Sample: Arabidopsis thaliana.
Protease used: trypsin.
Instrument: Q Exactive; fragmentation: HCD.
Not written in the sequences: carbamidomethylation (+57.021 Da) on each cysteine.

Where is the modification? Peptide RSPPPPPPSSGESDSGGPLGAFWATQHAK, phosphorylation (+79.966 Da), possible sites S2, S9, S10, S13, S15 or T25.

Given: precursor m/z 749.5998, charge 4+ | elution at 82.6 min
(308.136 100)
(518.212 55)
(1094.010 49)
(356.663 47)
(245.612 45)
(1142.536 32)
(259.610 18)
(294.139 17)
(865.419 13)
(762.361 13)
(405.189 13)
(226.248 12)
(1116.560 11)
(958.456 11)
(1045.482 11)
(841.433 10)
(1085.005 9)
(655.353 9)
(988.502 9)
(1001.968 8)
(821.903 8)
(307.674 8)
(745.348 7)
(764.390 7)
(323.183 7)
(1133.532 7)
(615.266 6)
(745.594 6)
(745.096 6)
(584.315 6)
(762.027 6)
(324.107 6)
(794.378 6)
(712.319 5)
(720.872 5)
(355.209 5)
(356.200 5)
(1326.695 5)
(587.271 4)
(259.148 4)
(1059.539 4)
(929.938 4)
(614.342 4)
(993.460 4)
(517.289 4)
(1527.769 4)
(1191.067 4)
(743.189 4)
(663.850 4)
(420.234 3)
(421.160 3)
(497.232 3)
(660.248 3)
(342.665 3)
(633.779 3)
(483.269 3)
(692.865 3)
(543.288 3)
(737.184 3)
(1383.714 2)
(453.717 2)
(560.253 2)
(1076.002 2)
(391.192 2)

The assignment to S2 agrees with b5++ at 308.136, b4+ at 518.212 and y22++ at 1094.010, while the assignment to S9 does not. S2 accounts for b5++ at 308.136, b4+ at 518.212 and y22++ at 1094.010, which S10 cannot do. The observation of b5++ at 308.136, b4+ at 518.212 and y22++ at 1094.010 is consistent with S2 and inconsistent with S13. Site assignment: S2 (RS(ph)PPPPPPSSGESDSGGPLGAFWATQHAK).

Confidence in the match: almost certain
What each peak is: {"b5-H3PO4++": 259.148, "b4++": 259.610, "b6-H3PO4++": 307.674, "b5++": 308.136, "b3-H3PO4+": 323.183, "b2+": 324.107, "y3+": 355.209, "b7-H3PO4++": 356.200, "b6++": 356.663, "b7++": 405.189, "b4-H3PO4+": 420.234, "b3+": 421.160, "b8++": 453.717, "y4+": 483.269, "b9++": 497.232, "b5-H3PO4+": 517.289, "b4+": 518.212, "b11-H2O++": 560.253, "y5+": 584.315, "a5+": 587.271, "b6-H3PO4+": 614.342, "b5+": 615.266, "b12++": 633.779, "y6+": 655.353, "y12++": 663.850, "b6+": 712.319, "y14++": 720.872, "precursor-H2O++++": 745.096, "precursor-NH3++++": 745.348, "precursor-NH3++++ iso1": 745.594, "y23+++": 762.027, "y23+++ iso1": 762.361, "y15++": 764.390, "y24+++": 794.378, "y16++": 821.903, "y7+": 841.433, "y17++": 865.419, "y18++": 929.938, "y19++": 958.456, "y8+": 988.502, "b9+": 993.460, "y20++": 1001.968, "y21++": 1045.482, "y9+": 1059.539, "y22-H2O++": 1085.005, "y22++": 1094.010, "y10+": 1116.560, "y23-H2O++": 1133.532, "y23++": 1142.536, "y24++": 1191.067, "y12+": 1326.695, "y13+": 1383.714, "y15+": 1527.769}